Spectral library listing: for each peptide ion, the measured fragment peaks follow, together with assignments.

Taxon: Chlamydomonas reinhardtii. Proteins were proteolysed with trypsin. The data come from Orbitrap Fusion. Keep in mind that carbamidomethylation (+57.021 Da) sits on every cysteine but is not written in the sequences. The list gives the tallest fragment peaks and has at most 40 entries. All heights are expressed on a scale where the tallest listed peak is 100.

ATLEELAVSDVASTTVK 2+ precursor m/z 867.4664
133.08	31	?
243.13	11	int LE
268.16	11	b3-H2O
341.15	24	?
341.22	7	?
359.16	7	?
372.18	11	int LEE
487.25	100	?
514.72	7	?
526.25	10	b5-H2O
535.31	13	y5
606.34	10	y6
820.44	13	y8
907.47	77	y9
956.46	11	?
1006.53	45	y10
1043.49	9	?
1077.58	48	y11
1190.67	24	y12
1319.70	10	y13
Certainty: probable

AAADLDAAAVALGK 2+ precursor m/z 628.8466
110.07	5	?
115.09	27	a2
129.10	7	y1-H2O
136.08	4	?
143.08	53	b2
143.12	4	?
147.11	5	y1
159.08	6	?
169.10	8	?
175.12	4	?
187.11	8	y2-NH3
201.12	6	int DL-CO
204.13	13	y2
214.12	13	b3
215.10	19	?
217.08	4	?
229.12	4	int DL
242.15	8	int AAV
258.11	8	int AAD
270.11	13	?
272.16	6	?
317.22	15	y3
319.16	6	?
329.15	22	b4
388.26	19	y4
398.20	6	?
414.23	5	?
416.21	100	?
529.30	31	?
557.26	8	b6
558.36	14	y6
642.38	16	?
700.44	18	y8
753.41	8	?
770.44	8	?
815.46	28	y9
928.54	8	y10
940.54	5	?
1043.57	18	y11
Certainty: secure

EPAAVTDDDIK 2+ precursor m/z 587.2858
84.08	8	immonium K-NH3
86.10	28	immonium L/I
115.09	9	?
129.10	13	y1-H2O
130.09	8	y1-NH3
147.11	31	y1
181.10	13	?
209.09	16	b2-H2O
252.13	61	?
260.20	27	y2
295.11	28	?
323.17	70	?
327.14	15	?
351.17	62	b4-H2O
422.23	10	?
447.14	14	int TDDD
490.25	10	y4
605.27	8	y5
706.32	100	y6
805.39	55	y7
876.43	27	y8
947.46	13	y9
Certainty: secure